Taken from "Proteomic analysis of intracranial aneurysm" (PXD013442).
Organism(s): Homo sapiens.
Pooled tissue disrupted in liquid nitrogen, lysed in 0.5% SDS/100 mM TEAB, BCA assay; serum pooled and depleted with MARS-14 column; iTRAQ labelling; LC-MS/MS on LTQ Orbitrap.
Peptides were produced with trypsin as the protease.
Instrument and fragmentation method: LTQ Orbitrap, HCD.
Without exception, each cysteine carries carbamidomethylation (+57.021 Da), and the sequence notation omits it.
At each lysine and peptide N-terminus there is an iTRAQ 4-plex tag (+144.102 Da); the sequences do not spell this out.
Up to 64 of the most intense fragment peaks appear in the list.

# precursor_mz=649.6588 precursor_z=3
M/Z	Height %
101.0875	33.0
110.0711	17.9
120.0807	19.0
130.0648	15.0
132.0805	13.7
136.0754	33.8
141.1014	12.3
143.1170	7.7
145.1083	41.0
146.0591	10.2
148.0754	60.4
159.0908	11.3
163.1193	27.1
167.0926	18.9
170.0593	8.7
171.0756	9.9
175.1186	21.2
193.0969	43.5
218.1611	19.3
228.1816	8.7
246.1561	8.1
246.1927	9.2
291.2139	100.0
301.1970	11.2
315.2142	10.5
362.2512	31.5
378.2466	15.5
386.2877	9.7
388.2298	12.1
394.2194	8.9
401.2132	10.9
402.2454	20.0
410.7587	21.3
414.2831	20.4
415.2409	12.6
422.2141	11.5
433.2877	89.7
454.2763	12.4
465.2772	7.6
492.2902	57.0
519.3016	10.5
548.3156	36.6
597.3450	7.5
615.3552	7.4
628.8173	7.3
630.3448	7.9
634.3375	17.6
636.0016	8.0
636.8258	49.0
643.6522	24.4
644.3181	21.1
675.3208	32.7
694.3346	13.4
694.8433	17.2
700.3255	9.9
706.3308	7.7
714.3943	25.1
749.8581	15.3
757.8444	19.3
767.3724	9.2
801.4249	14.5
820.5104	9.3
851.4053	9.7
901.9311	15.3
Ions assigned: {"y1": 291.2139, "y2": 362.2512, "y3": 433.2877, "y4": 548.3156, "y5": 820.5104, "y5(2+)": 410.7587, "y6(2+)": 492.2902, "y8(2+)": 636.8258, "y9(2+)": 694.3346, "y11(2+)": 851.4053, "b1": 246.1561, "b4": 675.3208, "b8(2+)": 700.3255, "b9(2+)": 757.8444, "y5-NH3(2+)": 402.2454, "y10-NH3(2+)": 749.8581, "a1": 218.1611, "precursor-H2O(3+)": 643.6522, "internal KD": 388.2298, "immonium Y": 136.0754, "immonium W": 159.0908, "whole tag": 145.1083}
Candidate: TWQDCEYKDAAK, probability 0.99
Mods: only the fixed ones; Elemental formula: C77[13C]9H131N20[15N]3O26S; Share of listed intensity explained: 51%; Backbone bonds with an ion: 9 of 11; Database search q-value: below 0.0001; Protein's organism: Homo sapiens; Residues whose order the peaks leave open: W2-Q3, C5-E6